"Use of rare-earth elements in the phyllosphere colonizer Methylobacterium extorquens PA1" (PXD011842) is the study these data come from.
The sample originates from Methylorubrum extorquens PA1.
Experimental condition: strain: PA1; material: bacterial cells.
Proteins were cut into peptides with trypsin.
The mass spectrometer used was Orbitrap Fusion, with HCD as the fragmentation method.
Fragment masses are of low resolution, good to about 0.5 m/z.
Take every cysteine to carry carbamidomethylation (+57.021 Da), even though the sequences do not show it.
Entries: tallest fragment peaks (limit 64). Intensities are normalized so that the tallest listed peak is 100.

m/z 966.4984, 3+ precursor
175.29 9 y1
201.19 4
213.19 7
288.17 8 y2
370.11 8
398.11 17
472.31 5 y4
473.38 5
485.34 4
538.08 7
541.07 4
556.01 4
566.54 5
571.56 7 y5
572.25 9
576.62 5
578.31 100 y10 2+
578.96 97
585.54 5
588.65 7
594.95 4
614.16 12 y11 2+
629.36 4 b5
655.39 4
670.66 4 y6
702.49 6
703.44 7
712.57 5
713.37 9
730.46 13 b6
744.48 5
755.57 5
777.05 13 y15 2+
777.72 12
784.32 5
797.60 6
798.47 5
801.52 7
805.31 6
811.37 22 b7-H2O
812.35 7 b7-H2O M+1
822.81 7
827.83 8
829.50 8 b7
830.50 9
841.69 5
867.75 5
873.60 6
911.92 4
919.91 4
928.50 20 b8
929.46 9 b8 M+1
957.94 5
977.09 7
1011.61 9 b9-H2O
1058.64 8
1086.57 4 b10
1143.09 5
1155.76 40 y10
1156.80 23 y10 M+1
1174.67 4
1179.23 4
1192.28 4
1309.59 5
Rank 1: [Carbamyl]-GLHDYTVVTGTGTPDGGAPPYQVVALLR - favoured
Precursor neutral mass: 2896.473 Da